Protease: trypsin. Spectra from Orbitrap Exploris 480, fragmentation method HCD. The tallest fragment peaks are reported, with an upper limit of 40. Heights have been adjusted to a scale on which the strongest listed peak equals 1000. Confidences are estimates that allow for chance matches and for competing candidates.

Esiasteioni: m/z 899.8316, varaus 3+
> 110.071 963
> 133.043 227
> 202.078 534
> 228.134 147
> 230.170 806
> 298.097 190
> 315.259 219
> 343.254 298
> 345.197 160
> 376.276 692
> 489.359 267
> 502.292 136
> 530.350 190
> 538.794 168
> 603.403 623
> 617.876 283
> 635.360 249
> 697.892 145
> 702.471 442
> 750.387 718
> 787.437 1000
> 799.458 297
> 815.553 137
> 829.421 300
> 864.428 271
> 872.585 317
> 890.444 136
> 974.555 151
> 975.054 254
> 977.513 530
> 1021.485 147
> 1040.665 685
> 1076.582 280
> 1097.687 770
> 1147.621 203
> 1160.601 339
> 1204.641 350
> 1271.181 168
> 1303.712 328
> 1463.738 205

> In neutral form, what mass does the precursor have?
In daltons, 2696.473, from (m/z − 1.00728) × 3.

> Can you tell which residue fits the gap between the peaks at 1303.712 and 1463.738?
The gap equals 160.026 and corresponds to cysteine (C) with carbamidomethylation, which has a residue mass of 160.031.

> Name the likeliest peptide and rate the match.
1. [TMT6plex]-IYEN[Deamidated]GGIVAGVC[Carbamidomethyl]HGPAGLVNIK[TMT6plex], probability 99%

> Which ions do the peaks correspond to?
{"Imm-H": 110.071, "Imm-C(cam)": 133.043, "internal NI": 228.134, "cleaved tag": 230.170, "internal C[Carbamidomethyl]H": 298.097, "a1": 315.259, "b1": 343.254, "y1": 376.276, "y2": 489.359, "y3": 603.403, "y10 2+": 617.876, "b3": 635.360, "y11 2+": 697.892, "y4": 702.471, "b4": 750.387, "y5": 815.553, "b14 2+": 829.421, "b6": 864.428, "y18 2+": 974.555, "y18 2+ isotope": 975.054, "b7": 977.513, "y8": 1040.665, "b8": 1076.582, "y9": 1097.687, "b9": 1147.621, "b10": 1204.641, "b11": 1303.712, "b12": 1463.738}

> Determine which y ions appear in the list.
y1, y2, y3, y4, y5, y8, y9, y10, y11 and y18.